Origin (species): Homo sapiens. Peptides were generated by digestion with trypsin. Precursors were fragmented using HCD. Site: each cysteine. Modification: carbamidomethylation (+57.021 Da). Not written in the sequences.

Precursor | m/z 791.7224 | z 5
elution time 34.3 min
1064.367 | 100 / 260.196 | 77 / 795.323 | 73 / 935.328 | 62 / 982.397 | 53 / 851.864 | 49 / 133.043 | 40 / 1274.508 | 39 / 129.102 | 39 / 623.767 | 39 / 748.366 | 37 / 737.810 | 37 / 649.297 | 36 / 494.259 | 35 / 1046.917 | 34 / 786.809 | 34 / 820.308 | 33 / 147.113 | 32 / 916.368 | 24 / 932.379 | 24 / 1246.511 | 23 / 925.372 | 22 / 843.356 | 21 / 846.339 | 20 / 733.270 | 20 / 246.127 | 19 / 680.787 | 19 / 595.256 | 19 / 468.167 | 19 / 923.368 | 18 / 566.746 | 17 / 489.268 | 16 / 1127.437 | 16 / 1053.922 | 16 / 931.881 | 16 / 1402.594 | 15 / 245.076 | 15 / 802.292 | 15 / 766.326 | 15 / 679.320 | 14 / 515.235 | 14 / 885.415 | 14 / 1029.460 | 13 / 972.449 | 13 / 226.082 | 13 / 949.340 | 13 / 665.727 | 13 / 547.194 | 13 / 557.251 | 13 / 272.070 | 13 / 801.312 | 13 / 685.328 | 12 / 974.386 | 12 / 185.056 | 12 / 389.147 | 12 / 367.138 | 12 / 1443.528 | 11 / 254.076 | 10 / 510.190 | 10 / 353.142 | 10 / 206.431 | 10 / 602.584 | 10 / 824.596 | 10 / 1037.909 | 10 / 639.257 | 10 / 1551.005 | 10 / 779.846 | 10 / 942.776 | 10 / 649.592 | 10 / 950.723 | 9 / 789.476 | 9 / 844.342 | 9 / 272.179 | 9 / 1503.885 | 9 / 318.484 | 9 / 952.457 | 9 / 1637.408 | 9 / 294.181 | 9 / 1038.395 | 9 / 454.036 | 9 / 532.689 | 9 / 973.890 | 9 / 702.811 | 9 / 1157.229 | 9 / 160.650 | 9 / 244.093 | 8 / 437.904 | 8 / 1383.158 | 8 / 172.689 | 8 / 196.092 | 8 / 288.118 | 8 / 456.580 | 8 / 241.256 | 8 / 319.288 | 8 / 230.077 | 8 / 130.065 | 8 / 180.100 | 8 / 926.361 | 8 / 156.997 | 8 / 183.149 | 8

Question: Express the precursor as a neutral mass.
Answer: Computed: 3953.576 Da. Method: (m/z − 1.00728) × 5.

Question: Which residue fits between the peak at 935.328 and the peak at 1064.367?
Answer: The separation is 129.039, consistent with glutamate (E) at residue mass 129.043.

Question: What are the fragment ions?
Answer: 147.113 y1, 260.196 y2, 489.268 y4, 649.297 y5, 748.366 y6, 885.415 y7, 972.449 y8, 566.746 y9 2+, 595.256 y10 2+, 623.767 y11 2+, 680.787 y12 2+, 737.810 y13 2+, 795.323 y14 2+, 851.864 y15 2+, 931.881 y16 2+, 547.194 b4, 733.270 b5, 367.138 b5 2+, 820.308 b6, 935.328 b7, 468.167 b7 2+, 1064.367 b8, 532.689 b8 2+, 1274.508 b10, 1402.594 b11, 766.326 b12 2+, 846.339 b13 2+, 925.372 b15 2+, 982.397 b16 2+, 1046.917 b17 2+, 129.102 y1-H2O, 786.809 y14-NH3 2+, 843.356 y15-NH3 2+, 923.368 y16-NH3 2+, 802.292 b6-H2O, 916.368 b15-H2O 2+, 973.890 b16-NH3 2+, 1037.909 b17-H2O 2+, 1038.395 b17-NH3 2+, 1246.511 a10, 226.082 internal NE-H2O, 230.077 internal DN, 244.093 internal NE, 245.076 internal DE, 389.147 internal DWS, 685.328 internal PIKECG, 133.043 imm. C(cam), 932.379 y16 2+ iso1, 974.386 b16-NH3 2+ iso1

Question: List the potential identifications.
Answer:
- DCRDWSDEPIKECGTNECLDNNGGCSHVCNDLK | almost certain

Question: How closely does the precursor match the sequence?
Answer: theoretical_mz=791.7226; error=-0.3 ppm.

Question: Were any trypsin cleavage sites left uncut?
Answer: 2 (after R3 and K11).

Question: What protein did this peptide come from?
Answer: Low-density lipoprotein receptor (LDLR, P01130), residues 301 to 333.